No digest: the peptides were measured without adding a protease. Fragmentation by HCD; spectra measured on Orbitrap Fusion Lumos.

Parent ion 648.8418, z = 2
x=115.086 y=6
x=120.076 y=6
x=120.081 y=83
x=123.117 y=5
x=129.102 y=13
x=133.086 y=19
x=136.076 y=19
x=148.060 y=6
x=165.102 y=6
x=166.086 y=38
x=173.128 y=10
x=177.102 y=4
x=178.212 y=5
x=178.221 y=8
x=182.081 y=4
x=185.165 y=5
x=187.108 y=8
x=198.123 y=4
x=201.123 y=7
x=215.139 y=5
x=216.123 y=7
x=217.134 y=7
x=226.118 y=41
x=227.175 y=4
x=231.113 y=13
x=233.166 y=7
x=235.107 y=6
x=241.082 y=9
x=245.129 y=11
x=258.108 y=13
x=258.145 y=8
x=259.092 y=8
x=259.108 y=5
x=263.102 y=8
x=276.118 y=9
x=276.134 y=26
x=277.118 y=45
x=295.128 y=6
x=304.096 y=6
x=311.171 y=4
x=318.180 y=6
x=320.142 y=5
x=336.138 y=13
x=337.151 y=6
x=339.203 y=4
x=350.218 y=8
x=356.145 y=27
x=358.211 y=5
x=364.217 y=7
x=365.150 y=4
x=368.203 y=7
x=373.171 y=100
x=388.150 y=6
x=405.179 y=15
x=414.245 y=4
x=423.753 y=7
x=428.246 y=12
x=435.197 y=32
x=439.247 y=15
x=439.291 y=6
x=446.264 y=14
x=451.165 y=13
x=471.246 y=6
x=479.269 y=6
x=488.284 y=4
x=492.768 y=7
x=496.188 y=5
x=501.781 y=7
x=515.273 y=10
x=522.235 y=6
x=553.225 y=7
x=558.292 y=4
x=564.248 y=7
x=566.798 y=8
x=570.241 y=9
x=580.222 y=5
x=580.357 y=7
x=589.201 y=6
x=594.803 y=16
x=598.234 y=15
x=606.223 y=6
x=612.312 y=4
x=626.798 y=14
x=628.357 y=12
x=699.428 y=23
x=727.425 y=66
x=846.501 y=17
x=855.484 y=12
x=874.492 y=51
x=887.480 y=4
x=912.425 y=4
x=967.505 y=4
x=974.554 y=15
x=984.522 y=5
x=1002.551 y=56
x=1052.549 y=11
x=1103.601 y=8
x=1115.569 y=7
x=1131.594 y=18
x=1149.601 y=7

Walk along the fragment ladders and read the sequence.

Precursor record: m/z 648.8418 | charge 2+ | neutral mass 1295.669 Da.

y ladder, read from the C-terminal end, beginning with water plus a proton (19.018):
y1 166.086: +147.068 = F
y2 295.128: +129.042 = E
y? 1052.549: +757.421 = a stretch that the mass alone does not identify
y? 1149.601: +97.052 = P
Last y -> MH+ (whole peptide): 147.08 = F

b ladder from the N-terminus, baseline proton = 1.007:
b2 245.129: +244.122 = a gap (could be F + P, or L/I + M, in either order)
b4 515.273: +270.144 = a gap (could be N + R, in either order)
b5 628.357: +113.084 = L/I
b6 727.425: +99.068 = V
b7 874.492: +147.067 = F
b8 1002.551: +128.059 = Q
b9 1131.594: +129.043 = E
Gap between the last b ion and the whole peptide (MH+, less water): 147.07 = F

What the steps support is FP{270.144}LVFQEF; they leave the rest open. L stands for leucine or isoleucine, which have the same mass.

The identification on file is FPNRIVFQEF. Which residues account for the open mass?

- NR: calculated 270.144, observed 270.144
Whole peptide: calculated 1295.666 Da, measured 1295.669.

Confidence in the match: near certain
Peak annotations: {"Imm-F": 120.081, "y(1)": 166.086, "a(2)": 217.134, "b(2)": 245.129, "y(2)-H2O": 277.118, "y(2)": 295.128, "b(6)++": 364.217, "int. PNR": 368.203, "y(3)-H2O": 405.179, "int. IVFQ": 488.284, "b(8)-H2O++": 492.768, "b(8)++": 501.781, "b(4)": 515.273, "y(4)-NH3": 553.225, "y(9)-NH3++": 566.798, "int. PNRIV": 580.357, "b(5)": 628.357, "a(6)": 699.428, "b(6)": 727.425, "a(7)": 846.501, "b(7)": 874.492, "a(8)": 974.554, "b(8)": 1002.551, "y(8)": 1052.549, "a(9)": 1103.601, "b(9)": 1131.594, "y(9)": 1149.601}